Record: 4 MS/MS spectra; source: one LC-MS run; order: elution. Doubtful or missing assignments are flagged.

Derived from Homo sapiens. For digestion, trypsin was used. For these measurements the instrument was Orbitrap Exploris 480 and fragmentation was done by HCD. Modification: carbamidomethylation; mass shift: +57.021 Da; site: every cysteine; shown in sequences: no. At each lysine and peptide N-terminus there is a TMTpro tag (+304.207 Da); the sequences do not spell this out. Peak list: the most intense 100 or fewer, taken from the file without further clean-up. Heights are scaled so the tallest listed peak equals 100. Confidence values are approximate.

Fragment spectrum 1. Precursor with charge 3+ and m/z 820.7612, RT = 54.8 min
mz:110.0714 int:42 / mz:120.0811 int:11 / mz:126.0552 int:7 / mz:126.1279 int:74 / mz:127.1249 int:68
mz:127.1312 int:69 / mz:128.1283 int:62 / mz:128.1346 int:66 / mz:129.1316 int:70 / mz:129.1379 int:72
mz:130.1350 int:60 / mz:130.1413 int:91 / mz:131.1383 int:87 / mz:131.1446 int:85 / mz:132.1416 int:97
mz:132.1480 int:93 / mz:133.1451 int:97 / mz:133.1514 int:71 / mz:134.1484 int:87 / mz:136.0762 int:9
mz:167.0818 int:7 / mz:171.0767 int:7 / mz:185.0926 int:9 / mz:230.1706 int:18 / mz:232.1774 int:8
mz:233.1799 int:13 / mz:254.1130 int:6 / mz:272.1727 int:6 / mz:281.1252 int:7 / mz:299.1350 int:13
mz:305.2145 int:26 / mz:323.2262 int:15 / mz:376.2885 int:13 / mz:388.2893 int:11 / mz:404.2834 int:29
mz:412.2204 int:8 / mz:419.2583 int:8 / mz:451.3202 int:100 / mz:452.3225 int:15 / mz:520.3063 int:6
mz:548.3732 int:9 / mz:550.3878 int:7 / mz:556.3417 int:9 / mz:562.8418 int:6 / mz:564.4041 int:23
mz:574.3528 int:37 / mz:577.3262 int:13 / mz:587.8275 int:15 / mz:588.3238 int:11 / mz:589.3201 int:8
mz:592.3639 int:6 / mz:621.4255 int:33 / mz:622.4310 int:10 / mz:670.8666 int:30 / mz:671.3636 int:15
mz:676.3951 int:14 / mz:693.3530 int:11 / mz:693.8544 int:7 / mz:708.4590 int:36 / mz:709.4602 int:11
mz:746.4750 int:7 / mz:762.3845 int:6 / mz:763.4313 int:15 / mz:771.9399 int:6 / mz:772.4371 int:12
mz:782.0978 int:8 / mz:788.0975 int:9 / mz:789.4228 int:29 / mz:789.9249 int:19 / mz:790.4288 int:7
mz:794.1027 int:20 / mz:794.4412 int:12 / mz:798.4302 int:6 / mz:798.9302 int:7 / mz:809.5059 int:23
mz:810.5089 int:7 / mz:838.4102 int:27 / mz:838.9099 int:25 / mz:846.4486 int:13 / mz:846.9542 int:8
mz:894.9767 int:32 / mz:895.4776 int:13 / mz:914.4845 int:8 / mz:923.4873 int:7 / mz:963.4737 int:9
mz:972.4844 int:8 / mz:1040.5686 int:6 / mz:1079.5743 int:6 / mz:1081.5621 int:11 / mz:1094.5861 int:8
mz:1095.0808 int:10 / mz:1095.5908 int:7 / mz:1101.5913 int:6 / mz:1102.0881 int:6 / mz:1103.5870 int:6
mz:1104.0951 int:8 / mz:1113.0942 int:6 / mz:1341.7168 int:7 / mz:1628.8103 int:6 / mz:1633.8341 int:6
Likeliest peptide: VTS(+79.97)PPPEEDRFQELK
P(correct): 0.95
Ion assignments: 120.08 -> imm(F), 126.13 -> reporter, 127.12 -> reporter, 127.13 -> reporter, 128.13 -> reporter, 128.13 -> reporter, 129.13 -> reporter, 129.14 -> reporter, 130.14 -> reporter, 130.14 -> reporter, 131.14 -> reporter, 131.14 -> reporter, 132.14 -> reporter, 132.15 -> reporter, 133.15 -> reporter, 133.15 -> reporter, 134.15 -> reporter, 305.21 -> cleaved tag, 376.29 -> a1, 404.28 -> b1, 451.32 -> y1, 452.32 -> y1 M+1, 562.84 -> y6++, 564.40 -> y2, 574.35 -> b3-H3PO4, 788.10 -> parent-H3PO4+++, 846.45 -> y11++, 846.95 -> y11++ M+1, 894.98 -> y12++, 895.48 -> y12++ M+1

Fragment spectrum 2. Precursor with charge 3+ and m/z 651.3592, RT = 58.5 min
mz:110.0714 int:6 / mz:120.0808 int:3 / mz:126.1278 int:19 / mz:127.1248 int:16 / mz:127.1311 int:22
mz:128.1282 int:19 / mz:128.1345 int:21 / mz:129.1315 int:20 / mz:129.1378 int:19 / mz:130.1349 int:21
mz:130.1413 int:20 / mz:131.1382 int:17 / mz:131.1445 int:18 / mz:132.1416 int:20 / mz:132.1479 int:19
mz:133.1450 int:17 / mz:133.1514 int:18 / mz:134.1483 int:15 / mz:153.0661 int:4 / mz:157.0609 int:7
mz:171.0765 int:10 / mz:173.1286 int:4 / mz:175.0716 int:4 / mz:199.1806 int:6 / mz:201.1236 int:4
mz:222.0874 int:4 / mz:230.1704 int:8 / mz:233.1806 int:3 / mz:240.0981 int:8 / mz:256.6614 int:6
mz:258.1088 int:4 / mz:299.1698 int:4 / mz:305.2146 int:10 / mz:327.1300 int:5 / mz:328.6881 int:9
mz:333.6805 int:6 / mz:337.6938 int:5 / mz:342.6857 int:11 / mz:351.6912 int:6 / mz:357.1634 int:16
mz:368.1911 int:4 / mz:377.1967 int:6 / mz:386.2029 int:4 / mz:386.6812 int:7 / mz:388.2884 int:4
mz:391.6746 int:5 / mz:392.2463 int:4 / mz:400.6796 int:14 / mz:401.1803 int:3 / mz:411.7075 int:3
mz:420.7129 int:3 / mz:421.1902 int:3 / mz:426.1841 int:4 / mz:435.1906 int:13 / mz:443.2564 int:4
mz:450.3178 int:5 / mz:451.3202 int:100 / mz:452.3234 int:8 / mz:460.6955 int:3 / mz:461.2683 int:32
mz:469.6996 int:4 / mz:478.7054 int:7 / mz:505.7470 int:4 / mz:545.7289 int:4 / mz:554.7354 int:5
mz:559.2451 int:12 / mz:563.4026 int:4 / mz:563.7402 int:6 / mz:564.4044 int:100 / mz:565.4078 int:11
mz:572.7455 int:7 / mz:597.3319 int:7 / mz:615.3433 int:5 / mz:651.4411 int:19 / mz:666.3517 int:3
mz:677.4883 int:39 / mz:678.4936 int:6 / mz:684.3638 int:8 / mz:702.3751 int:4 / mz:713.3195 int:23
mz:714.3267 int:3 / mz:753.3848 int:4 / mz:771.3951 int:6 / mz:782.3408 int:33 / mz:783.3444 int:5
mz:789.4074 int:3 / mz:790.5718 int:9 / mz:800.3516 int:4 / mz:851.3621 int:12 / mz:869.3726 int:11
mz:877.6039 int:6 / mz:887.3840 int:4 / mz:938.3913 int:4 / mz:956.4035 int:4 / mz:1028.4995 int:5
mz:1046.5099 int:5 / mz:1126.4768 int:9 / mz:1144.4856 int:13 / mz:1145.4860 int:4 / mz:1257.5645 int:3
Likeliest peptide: SS(+79.97)PGSSSTSLLIK
P(correct): 0.98
Ion assignments: 126.13 -> reporter, 127.12 -> reporter, 127.13 -> reporter, 128.13 -> reporter, 128.13 -> reporter, 129.13 -> reporter, 129.14 -> reporter, 130.13 -> reporter, 130.14 -> reporter, 131.14 -> reporter, 131.14 -> reporter, 132.14 -> reporter, 132.15 -> reporter, 133.15 -> reporter, 133.15 -> reporter, 134.15 -> reporter, 157.06 -> int SS-H2O, 173.13 -> int SL-CO, 175.07 -> int SS, 201.12 -> int SL, 305.21 -> cleaved tag, 392.25 -> b1, 451.32 -> y1, 452.32 -> y1 M+1, 461.27 -> b2-H3PO4, 559.25 -> b2, 564.40 -> y2, 565.41 -> y2 M+1, 615.34 -> b4-H3PO4, 677.49 -> y3, 678.49 -> y3 M+1, 702.38 -> b5-H3PO4, 713.32 -> b4, 714.33 -> b4 M+1, 782.34 -> b5-H2O, 783.34 -> b5-H2O M+1, 789.41 -> b6-H3PO4, 790.57 -> y4, 800.35 -> b5, 869.37 -> b6-H2O, 877.60 -> y5, 887.38 -> b6, 956.40 -> b7-H2O, 1144.49 -> b9-H2O, 1145.49 -> b9-H2O M+1, 1257.56 -> b10-H2O

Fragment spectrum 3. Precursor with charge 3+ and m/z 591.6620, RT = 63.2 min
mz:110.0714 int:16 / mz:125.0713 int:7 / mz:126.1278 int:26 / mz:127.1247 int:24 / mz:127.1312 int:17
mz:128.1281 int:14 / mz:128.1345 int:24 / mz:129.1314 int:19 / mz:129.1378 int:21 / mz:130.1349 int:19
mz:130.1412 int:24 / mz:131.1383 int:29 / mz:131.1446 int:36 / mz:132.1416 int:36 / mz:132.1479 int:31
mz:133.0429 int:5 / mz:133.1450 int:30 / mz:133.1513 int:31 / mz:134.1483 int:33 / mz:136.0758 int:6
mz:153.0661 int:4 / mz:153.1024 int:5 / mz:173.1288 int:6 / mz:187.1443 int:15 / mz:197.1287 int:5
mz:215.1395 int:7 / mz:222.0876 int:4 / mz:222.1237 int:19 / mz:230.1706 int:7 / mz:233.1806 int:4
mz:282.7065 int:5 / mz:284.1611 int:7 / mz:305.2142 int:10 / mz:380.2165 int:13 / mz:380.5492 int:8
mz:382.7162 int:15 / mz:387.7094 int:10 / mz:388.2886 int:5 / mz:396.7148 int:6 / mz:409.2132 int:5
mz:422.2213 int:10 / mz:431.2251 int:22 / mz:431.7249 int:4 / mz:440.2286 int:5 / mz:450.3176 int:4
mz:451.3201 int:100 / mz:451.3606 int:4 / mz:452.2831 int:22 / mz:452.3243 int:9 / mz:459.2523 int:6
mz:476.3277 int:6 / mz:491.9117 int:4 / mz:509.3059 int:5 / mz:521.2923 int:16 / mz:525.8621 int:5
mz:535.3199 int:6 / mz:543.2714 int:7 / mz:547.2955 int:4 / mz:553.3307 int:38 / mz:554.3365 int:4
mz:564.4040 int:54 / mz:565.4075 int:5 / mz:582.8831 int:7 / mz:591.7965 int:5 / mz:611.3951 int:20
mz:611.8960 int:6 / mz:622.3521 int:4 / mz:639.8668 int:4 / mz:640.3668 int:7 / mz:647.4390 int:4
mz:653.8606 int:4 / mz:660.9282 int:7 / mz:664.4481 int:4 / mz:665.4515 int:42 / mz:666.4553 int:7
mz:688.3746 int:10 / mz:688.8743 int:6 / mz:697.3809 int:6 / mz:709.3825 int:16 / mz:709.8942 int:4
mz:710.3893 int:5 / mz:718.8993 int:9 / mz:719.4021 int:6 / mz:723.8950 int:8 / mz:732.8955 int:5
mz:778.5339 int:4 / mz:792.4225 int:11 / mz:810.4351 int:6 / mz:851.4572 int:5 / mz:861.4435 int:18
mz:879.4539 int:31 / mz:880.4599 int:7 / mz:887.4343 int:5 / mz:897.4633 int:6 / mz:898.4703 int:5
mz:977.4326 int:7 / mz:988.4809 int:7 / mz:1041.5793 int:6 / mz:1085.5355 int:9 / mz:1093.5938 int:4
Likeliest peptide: FTSS(+79.97)TSLTLK
P(correct): 0.80
Competing matches: FTSST(+79.97)SLTLK (prob. 0.05); FTSSTS(+79.97)LTLK (prob. 0.05)
Ion assignments (first sequence): 126.13 -> reporter, 127.12 -> reporter, 127.13 -> reporter, 128.13 -> reporter, 128.13 -> reporter, 129.13 -> reporter, 129.14 -> reporter, 130.13 -> reporter, 130.14 -> reporter, 131.14 -> reporter, 131.14 -> reporter, 132.14 -> reporter, 132.15 -> reporter, 133.15 -> reporter, 133.15 -> reporter, 134.15 -> reporter, 282.71 -> y2++, 305.21 -> cleaved tag, 451.32 -> y1, 452.28 -> b1, 452.32 -> y1 M+1, 535.32 -> b2-H2O, 553.33 -> b2, 554.34 -> b2 M+1, 564.40 -> y2, 565.41 -> y2 M+1, 622.35 -> b3-H2O, 640.37 -> b3, 647.44 -> y3-H2O, 665.45 -> y3, 666.46 -> y3 M+1, 709.38 -> b4-H3PO4, 710.39 -> b4-H3PO4 M+1, 778.53 -> y4, 810.44 -> b5-H3PO4, 897.46 -> b6-H3PO4, 898.47 -> b6-H3PO4 M+1, 977.43 -> b6-H2O

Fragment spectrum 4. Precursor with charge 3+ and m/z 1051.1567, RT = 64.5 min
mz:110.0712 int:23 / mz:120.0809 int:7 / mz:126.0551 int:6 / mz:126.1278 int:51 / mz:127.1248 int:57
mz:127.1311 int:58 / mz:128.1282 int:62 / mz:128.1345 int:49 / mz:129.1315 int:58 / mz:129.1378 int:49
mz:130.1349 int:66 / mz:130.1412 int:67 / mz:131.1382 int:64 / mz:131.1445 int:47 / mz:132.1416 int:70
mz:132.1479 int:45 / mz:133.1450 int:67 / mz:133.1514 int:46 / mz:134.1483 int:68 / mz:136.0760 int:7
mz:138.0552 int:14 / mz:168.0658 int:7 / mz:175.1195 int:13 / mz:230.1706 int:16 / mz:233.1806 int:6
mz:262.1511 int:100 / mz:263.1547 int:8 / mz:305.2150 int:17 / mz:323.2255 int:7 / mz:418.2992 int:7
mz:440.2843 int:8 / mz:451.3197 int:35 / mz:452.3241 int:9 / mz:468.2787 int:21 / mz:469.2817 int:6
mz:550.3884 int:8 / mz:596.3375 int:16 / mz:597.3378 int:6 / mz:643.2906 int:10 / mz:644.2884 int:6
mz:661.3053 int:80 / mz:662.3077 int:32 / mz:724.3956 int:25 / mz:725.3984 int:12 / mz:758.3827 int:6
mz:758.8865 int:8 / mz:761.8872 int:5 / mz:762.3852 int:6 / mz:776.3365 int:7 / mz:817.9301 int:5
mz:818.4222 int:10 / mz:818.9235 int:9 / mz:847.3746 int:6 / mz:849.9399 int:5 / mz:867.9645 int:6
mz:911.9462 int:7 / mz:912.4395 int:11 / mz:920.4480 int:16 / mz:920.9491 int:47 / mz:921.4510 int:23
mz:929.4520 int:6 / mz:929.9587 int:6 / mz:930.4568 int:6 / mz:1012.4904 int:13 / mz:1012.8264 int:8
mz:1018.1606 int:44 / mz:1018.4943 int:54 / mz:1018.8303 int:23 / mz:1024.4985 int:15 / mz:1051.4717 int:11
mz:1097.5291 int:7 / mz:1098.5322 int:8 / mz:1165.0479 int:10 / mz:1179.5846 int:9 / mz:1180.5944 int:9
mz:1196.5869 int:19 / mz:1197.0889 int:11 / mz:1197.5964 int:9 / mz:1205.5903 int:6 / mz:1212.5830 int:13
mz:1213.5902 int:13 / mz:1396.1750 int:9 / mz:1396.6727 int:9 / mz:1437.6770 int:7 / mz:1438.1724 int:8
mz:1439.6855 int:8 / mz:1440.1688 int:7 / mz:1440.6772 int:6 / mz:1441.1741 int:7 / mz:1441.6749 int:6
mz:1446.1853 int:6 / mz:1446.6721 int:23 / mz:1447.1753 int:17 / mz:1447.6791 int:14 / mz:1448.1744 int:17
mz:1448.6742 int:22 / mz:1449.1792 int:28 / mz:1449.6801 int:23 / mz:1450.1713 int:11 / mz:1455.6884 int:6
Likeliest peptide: YQQPFEDFRIS(+79.97)QEHLADHFDSR as its M+2 isotope
P(correct): 0.80
Competing matches: YQQPFEDFRIS(+79.97)Q(+0.98)EHLADHFDSR as its M+1 isotope (prob. 0.15)
Ion assignments (first sequence): 110.07 -> imm(H), 120.08 -> imm(F), 126.13 -> reporter, 127.12 -> reporter, 127.13 -> reporter, 128.13 -> reporter, 128.13 -> reporter, 129.13 -> reporter, 129.14 -> reporter, 130.13 -> reporter, 130.14 -> reporter, 131.14 -> reporter, 131.14 -> reporter, 132.14 -> reporter, 132.15 -> reporter, 133.15 -> reporter, 133.15 -> reporter, 134.15 -> reporter, 136.08 -> imm(Y), 175.12 -> y1, 262.15 -> y2, 263.15 -> y2 M+1, 305.22 -> cleaved tag, 440.28 -> a1, 468.28 -> b1, 469.28 -> b1 M+1, 596.34 -> b2, 597.34 -> b2 M+1, 643.29 -> y5-H2O, 644.29 -> y5-H2O M+1, 661.31 -> y5, 662.31 -> y5 M+1, 724.40 -> b3, 725.40 -> b3 M+1, 758.38 -> b9++, 758.89 -> b9++ M+1, 776.34 -> y6, 847.37 -> y7, 920.45 -> y15-H3PO4++, 920.95 -> y15-H3PO4++ M+1, 921.45 -> y15-H3PO4++ M+2, 1097.53 -> y9, 1098.53 -> y9 M+1, 1212.58 -> b7, 1213.59 -> b7 M+1